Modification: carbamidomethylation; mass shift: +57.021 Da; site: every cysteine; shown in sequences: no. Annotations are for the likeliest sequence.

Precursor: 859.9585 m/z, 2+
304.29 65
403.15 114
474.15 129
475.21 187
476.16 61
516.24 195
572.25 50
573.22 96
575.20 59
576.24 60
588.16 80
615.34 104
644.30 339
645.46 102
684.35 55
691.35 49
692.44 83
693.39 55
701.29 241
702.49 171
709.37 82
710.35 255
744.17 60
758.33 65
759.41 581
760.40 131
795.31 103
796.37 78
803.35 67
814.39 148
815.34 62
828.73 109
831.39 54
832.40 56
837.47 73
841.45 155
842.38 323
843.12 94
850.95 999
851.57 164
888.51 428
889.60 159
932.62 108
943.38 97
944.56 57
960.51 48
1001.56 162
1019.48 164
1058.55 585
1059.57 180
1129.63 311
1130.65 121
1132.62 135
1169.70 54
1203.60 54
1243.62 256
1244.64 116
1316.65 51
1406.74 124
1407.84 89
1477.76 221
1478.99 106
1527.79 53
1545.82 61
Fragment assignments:
  304.29 y2
  403.15 y3
  516.24 y4
  615.34 y5
  759.41 y7
  888.51 y8
  1001.56 y9
  1058.55 y10
  1129.63 y11
  1243.62 y12
  1406.74 y13
  1477.76 y14
  831.39 b8
  960.51 b9
  1203.60 b12
  1316.65 b13
  684.35 y6-H2O
  572.25 b5-H2O
  573.22 b5-NH3
  644.30 b6-NH3
  701.29 b7-NH3
  814.39 b8-NH3
  943.38 b9-NH3
  1527.79 b15-NH3
  803.35 a8
  850.95 parent-H2O²⁺
  645.46 b6-NH3 M+1
  760.40 y7 M+1
  815.34 b8-NH3 M+1
  889.60 y8 M+1
  944.56 b9-NH3 M+1
  1059.57 y10 M+1
  1130.65 y11 M+1
  1244.64 y12 M+1
  1407.84 y13 M+1
Likeliest peptide: QIAYNAGLEGSVIVER
Match confidence: firm, 99%
Mods: none; Chemical formula: C75H123N21O25; Species: Thermaerobacillus caldiproteolyticus; Precursor neutral mass: 1717.902 Da

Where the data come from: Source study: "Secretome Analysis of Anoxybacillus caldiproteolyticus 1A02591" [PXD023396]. Taxonomy: Thermaerobacillus caldiproteolyticus. The sample: strain: 1A02591; material: culture supernatant (secretome); medium: casein medium (0.3% casein, 0.2% yeast extract, artificial seawater, pH 7.5); time: 12 h growth at 55°C; extract: TCA/acetone precipitated proteins, trypsin digest; genome: JAEILW000000000. Protein digestion was performed with trypsin. Mass spectrometer LTQ Orbitrap Elite, fragmentation CID. Fragment masses are of low resolution, good to about 0.5 m/z.